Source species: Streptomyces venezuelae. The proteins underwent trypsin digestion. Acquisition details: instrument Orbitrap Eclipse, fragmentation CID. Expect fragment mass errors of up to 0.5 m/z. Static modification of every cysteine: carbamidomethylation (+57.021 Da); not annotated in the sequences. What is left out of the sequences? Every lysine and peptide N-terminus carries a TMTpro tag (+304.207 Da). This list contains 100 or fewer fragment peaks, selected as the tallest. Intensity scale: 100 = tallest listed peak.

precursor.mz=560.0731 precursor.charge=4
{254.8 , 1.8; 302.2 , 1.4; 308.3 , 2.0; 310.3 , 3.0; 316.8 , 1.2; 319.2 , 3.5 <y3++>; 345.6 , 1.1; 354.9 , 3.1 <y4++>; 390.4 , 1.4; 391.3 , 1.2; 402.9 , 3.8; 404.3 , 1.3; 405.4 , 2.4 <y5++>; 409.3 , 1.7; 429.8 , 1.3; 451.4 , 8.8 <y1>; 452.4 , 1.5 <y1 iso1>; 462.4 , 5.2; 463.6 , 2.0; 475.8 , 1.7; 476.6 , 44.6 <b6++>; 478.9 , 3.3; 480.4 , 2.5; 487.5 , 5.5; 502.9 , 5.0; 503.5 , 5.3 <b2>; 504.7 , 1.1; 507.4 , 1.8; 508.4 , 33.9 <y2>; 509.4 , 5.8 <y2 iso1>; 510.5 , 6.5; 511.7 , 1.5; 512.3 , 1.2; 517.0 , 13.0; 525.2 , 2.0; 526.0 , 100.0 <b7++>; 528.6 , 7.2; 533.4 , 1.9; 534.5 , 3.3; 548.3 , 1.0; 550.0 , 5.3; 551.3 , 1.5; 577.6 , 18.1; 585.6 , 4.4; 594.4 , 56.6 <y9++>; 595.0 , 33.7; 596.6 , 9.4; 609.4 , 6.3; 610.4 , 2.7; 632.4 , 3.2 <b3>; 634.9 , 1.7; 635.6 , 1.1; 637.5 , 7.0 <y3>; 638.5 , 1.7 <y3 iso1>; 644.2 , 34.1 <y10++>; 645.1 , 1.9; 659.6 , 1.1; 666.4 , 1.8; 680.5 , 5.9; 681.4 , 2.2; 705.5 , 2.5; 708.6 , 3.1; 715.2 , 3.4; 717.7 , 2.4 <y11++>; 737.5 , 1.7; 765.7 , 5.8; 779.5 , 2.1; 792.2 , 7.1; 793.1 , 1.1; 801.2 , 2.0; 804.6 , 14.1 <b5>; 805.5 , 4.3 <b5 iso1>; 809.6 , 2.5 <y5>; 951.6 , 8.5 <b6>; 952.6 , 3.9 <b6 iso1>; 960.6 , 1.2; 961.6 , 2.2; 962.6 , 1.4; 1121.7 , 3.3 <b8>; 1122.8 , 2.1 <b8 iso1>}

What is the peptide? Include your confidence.
VVEGDFVAPPITAEGK (99%)

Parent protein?
Glutamate synthase [NADPH] small chain (gltD, A0A5P2AYM9), residues 268 to 283.

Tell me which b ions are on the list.
b2, b3, b5, b6, b7 and b8.

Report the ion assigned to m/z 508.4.
Ion: y2. m/z: 508.4. Corresponds to the last 2 residues (GK), charge 1+.